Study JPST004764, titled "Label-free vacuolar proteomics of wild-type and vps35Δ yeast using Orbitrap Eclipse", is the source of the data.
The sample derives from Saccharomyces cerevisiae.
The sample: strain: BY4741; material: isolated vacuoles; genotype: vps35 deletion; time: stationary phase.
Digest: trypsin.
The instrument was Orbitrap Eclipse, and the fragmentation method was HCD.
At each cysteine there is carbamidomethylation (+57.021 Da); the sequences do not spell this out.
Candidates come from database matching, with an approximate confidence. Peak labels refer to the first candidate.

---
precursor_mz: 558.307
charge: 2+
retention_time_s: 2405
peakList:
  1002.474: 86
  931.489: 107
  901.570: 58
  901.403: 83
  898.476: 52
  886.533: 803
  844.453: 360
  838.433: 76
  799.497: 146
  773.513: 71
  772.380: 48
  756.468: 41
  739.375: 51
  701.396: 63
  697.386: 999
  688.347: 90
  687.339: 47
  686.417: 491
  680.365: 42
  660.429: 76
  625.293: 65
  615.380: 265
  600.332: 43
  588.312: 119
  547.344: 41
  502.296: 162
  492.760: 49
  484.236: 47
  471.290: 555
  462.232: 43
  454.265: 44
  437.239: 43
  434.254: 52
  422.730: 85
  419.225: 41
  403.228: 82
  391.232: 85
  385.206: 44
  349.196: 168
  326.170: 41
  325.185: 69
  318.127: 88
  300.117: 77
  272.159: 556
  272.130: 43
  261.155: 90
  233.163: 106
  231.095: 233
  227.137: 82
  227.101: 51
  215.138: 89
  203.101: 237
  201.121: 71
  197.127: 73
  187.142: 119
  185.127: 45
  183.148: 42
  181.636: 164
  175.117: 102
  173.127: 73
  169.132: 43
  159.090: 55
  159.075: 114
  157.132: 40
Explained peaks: 261.16 = y2 +NK, 471.29 = y4 +PL, 600.33 = y5 +E, 697.39 = y6 +P, 349.20 = y6++, 844.45 = y7 +F, 422.73 = y7++, 159.08 = b2 +TG, 272.16 = b3 +L, 419.23 = b4 +F, 454.27 = y4-NH3, 391.23 = a4, 325.19 = int. PLN, 437.24 = int. PEPL
Shortlist:
1. TGLFPEPLNK (0.99)
Modifications: none | Formula: C52H82N12O15 | Monoisotopic mass: 1114.6023 Da | Explained intensity: 38% | Backbone bonds with an ion: 6 of 9 | From protein: Chromatin-remodeling ATPase INO80 (INO80, P53115) | Taxon: Saccharomyces cerevisiae | Stretches of unproven order: T1-G2, P7-L8, N9-K10
Looks chimeric with: LTQILISVTK, 2+, precursor 558.35. Ions: 215.14 = b2, 547.34 = y5, 660.43 = y6, 773.51 = y7, 901.57 = y8